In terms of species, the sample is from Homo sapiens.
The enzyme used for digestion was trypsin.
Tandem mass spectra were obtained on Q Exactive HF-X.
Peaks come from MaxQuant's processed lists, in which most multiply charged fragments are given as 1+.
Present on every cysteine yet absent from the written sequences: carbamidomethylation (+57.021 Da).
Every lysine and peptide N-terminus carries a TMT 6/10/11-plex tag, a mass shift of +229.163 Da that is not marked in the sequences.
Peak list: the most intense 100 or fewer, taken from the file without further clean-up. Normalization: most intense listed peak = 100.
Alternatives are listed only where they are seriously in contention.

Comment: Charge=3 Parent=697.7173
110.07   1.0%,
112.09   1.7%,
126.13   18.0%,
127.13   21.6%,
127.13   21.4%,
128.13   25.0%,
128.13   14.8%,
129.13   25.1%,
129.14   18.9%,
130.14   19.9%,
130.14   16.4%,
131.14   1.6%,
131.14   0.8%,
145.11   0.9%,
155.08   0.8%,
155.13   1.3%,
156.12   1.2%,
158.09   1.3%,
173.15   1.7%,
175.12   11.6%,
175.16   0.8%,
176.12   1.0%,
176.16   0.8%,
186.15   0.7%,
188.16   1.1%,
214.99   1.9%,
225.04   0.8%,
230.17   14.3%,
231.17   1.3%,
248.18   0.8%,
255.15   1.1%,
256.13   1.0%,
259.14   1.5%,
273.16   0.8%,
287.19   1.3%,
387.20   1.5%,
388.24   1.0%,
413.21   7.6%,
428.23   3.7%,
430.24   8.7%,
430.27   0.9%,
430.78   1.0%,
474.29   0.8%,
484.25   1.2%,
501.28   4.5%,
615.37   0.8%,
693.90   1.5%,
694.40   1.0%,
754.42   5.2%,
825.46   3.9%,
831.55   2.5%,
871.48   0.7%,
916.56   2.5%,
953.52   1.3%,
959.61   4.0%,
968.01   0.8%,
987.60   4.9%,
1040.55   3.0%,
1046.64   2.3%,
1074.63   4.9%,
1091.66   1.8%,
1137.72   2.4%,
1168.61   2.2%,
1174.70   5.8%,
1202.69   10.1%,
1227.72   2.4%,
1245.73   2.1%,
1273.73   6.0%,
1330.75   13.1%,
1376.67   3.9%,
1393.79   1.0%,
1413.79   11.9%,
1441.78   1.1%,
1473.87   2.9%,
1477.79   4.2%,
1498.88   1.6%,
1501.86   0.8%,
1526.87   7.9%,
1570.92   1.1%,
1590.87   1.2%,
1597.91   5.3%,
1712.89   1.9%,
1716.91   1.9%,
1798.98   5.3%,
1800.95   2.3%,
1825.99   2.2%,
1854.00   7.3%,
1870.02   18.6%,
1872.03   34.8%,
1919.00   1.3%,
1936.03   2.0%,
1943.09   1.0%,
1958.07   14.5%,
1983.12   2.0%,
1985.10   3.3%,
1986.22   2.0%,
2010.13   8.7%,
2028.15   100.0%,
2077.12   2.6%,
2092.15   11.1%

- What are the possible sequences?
  GTNKGASQAGM[Oxidation]LAPGTR
Confidence: 99%

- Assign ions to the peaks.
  {"112.09": "immonium R-NH3", "126.13": "reporter", "127.13": "reporter", "127.13": "reporter", "128.13": "reporter", "128.13": "reporter", "129.13": "reporter", "129.14": "reporter", "130.14": "reporter", "130.14": "reporter", "131.14": "reporter", "131.14": "reporter", "158.09": "y1-NH3", "175.12": "y1", "176.12": "y1 13C", "230.17": "intact tag", "231.17": "intact tag 13C", "256.13": "int. PGT", "259.14": "y2-NH3", "287.19": "b1", "388.24": "b2", "413.21": "y4-NH3", "430.24": "y4", "430.27": "b4^2", "474.29": "a3", "484.25": "y5-NH3", "501.28": "y5", "754.42": "y8-CH4SO", "825.46": "y9-CH4SO", "916.56": "b5", "953.52": "y10-CH4SO", "959.61": "a6", "987.60": "b6", "1040.55": "y11-CH4SO", "1046.64": "a7", "1074.63": "b7", "1168.61": "y13-CH4SO", "1174.70": "a8", "1202.69": "b8", "1245.73": "a9", "1273.73": "b9", "1330.75": "b10", "1413.79": "b11-CH4SO", "1477.79": "b11", "1526.87": "b12-CH4SO", "1590.87": "b12", "1597.91": "b13-CH4SO"}

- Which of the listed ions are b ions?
  b1, b2, b4, b5, b6, b7, b8, b9, b10, b11 and b12.

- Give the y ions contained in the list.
  y1, y4 and y5.